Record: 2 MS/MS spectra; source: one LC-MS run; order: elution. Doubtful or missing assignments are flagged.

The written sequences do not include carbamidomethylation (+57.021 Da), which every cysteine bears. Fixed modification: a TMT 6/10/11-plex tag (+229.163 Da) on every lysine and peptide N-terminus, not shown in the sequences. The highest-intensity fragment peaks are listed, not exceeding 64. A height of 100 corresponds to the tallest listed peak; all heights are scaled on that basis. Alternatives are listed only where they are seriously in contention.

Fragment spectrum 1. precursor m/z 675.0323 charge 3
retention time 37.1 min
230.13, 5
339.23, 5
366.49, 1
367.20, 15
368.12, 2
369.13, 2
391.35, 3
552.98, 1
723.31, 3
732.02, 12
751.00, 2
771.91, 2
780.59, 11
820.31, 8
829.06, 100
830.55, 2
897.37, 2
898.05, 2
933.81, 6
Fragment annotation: 369.13 y3 +PPR, 732.02 y12^2, 780.59 y13^2 +P, 829.06 y14^2 +P, 367.20 b1 +H, 339.23 a1, 368.12 b1 isotope
Candidate: HPPPPPFQN[Deamidated]QQRPPR
Est. probability: 0.65
Also possible: HPPPPPFQ[Deamidated]NQQRPPR (0.10); HPPPPPFQNQ[Deamidated]QRPPR (0.05); HPPPPPFQNQQ[Deamidated]RPPR (0.05)
Same sequence; the site is what is uncertain.

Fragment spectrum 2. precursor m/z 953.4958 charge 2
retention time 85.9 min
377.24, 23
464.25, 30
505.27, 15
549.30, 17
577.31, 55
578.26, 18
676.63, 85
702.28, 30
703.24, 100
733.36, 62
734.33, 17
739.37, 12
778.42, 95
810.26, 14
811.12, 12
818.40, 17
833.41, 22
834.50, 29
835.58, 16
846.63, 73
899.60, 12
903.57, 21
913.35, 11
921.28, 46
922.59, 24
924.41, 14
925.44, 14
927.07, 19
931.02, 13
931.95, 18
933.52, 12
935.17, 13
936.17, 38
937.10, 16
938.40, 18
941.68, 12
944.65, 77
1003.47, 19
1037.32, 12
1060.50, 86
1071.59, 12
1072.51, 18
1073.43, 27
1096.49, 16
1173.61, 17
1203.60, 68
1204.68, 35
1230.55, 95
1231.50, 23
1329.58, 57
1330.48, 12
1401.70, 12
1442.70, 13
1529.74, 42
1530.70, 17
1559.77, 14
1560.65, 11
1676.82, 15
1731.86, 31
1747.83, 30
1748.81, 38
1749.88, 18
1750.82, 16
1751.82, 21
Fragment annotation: 703.24 y6, 818.40 y7 +D, 1003.47 y9 +GQ, 1060.50 y10 +G, 1173.61 y11 +I, 1230.55 y12 +G, 1329.58 y13 +V, 1442.70 y14 +L, 1529.74 y15 +S, 377.24 b1 +F, 464.25 b2 +S, 577.31 b3 +L, 733.36 b5 +VG, 846.63 b6 +I, 903.57 b7 +G, 1203.60 b10 +GQD, 1559.77 b13 +LNE, 1731.86 b15 +GN[Deamidated], 1071.59 b9-17, 549.30 a3, 944.65 parent-18^2, 578.26 b3 isotope, 734.33 b5 isotope, 1204.68 b10 isotope, 1231.50 y12 isotope, 1330.48 y13 isotope, 1530.70 y15 isotope, 1560.65 b13 isotope
Candidate: FSLVGIGGQDLNEGN[Deamidated]R
Est. probability: 0.75
Also possible: FSLVGIGGQDLN[Deamidated]EGNR (0.15)
Same sequence; the site is what is uncertain.

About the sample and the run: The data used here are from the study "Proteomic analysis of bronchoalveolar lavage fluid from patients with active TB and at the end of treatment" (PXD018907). Sample species: Homo sapiens. Sample details: material: bronchoalveolar lavage fluid supernatant; mixed groups: active TB pretreatment and end of treatment in one TMT set; extract: albumin and IgG depleted, C18 StageTip fractionated peptides; fraction: fraction 5. Digest: trypsin. Acquisition: CID on Orbitrap Fusion Lumos. Expect fragment mass errors of up to 0.5 m/z.